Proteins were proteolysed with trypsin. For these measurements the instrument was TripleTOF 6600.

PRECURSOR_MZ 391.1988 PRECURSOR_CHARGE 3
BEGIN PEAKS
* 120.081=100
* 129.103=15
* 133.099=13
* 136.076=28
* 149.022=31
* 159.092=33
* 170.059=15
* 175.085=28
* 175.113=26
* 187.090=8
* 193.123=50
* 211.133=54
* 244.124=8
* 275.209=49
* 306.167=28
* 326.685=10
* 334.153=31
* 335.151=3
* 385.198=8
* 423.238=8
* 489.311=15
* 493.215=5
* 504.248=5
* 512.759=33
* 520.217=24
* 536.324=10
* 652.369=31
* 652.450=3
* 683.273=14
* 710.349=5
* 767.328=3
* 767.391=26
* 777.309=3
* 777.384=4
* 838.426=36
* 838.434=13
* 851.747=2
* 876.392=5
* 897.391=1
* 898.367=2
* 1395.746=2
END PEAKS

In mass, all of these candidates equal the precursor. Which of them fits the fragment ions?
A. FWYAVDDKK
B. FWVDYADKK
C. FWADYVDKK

Chosen: C (FWADYVDKK).

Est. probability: 99%
Fragment ions: 120.081 -> imm(F) | 275.209 -> y2 | 159.092 -> imm(W) | 512.759 -> y8²⁺ | 652.369 -> y5 | 334.153 -> b2 | 136.076 -> imm(Y) | 767.391 -> y6 | 520.217 -> b4 | 489.311 -> y4 | 129.103 -> y1-H2O | 683.273 -> b5 | 838.434 -> y7 | 326.685 -> y5²⁺ | 385.198 -> p-H2O³⁺ | 504.248 -> y8-NH3²⁺ | 897.391 -> b7